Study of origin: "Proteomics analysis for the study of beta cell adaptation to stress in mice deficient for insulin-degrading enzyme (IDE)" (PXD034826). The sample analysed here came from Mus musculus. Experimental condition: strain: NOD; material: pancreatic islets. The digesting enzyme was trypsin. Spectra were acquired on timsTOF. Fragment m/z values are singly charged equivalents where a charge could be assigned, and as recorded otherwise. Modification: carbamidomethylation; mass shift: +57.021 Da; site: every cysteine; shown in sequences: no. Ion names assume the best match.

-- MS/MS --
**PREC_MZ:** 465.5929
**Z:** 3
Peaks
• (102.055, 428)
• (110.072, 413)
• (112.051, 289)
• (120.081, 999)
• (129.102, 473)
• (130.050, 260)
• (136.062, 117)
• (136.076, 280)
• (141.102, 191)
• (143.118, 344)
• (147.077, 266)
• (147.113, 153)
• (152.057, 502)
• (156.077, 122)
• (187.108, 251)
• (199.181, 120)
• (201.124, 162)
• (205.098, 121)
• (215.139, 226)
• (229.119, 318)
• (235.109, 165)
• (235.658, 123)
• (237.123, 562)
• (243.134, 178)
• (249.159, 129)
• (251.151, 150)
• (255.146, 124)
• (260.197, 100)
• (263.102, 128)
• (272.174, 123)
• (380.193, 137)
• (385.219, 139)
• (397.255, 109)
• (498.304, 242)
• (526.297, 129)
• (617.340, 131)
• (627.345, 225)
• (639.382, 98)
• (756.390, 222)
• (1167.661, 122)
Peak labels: 147.11 is y1 +K; 260.20 is y2 +L; 397.26 is y3 +H; 526.30 is y4 +E; 639.38 is y5 +L; 385.22 is b3 +VRE; 498.30 is b4 +L; 627.35 is b5 +E; 756.39 is b6 +E; 129.10 is y1-H2O; 120.08 is b2-NH3^2+; 380.19 is internal-LEH; 102.06 is imm. E; 110.07 is imm. H
Candidates, best first: {"VRELEELEHLK": 0.99}
Mods: none
Calculated monoisotopic mass: 1393.7565 Da
Precursor error: +0.2 ppm
Matched intensity: 41%
Backbone bonds with an ion: 8 of 10
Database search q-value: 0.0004
From protein: Carboxypeptidase A1 (Cpa1, Q7TPZ8)
Residues: 39-49
Neutral mass: 1393.757 Da